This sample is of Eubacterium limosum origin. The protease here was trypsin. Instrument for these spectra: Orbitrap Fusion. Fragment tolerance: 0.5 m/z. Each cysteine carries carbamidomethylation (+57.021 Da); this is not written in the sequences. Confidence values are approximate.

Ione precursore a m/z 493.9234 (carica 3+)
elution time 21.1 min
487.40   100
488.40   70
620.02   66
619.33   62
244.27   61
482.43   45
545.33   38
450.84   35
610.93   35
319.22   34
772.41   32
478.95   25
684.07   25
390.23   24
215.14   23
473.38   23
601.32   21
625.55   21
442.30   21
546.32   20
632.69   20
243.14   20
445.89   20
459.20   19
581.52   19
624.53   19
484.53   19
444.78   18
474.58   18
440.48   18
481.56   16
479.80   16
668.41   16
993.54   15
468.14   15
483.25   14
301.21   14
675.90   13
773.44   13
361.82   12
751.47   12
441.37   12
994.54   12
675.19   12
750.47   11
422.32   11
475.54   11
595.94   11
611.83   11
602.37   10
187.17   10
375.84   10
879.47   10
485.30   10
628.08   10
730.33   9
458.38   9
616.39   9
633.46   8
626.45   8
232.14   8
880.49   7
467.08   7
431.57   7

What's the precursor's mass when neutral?
Mass (neutral) 1478.748 Da, computed as (m/z − 1.00728) × 3.

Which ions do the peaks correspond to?
y2 +GR (232.14); y3 +S (319.22); y4 +A (390.23); y5 +P (487.40); y5 2+ (244.27); y6 +N (601.32); y7 +E (730.33); y9 2+ +AV (450.84); y12 2+ +SLH (619.33); y13 2+ +E (684.07); b2 +IE (243.14); b7 (750.47); b7 2+ (375.84); b8 +E (879.47); b8 2+ (440.48); b9 +N (993.54); b11 2+ +PA (581.52); a2 or y2-NH3 (215.14); y3-H2O or y6 2+ (301.21); y6 iso1 (602.37); b9 iso1 (994.54)

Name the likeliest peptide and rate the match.
IESLHAVENPASGR 0.99

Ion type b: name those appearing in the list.
b2, b7, b8, b9 and b11.

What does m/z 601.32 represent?
m/z 601.32 corresponds to y6, i.e. the last 6 residues (NPASGR), charge 1+.